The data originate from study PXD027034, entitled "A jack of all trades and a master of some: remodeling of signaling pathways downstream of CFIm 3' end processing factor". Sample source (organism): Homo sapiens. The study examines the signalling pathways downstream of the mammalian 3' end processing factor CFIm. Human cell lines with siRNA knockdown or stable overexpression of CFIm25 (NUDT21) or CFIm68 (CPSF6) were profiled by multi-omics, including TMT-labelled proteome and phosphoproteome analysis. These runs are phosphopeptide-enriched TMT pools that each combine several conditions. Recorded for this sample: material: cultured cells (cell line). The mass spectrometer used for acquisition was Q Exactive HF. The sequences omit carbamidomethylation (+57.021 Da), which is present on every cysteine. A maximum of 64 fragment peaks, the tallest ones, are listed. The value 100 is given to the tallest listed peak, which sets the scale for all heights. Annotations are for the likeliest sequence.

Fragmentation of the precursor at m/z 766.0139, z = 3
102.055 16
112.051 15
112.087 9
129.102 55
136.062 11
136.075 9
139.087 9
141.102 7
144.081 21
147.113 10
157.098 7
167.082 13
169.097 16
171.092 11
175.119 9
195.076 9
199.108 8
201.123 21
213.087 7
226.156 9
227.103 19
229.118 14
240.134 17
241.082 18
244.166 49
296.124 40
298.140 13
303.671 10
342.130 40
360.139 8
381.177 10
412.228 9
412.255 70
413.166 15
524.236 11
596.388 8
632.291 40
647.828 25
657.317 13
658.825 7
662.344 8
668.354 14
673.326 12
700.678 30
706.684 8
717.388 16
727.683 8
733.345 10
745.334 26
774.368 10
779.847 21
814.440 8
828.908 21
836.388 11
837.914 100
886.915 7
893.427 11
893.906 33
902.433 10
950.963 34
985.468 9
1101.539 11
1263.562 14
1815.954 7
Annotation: none
Peptide: none found
Measured neutral mass: 2295.020 Da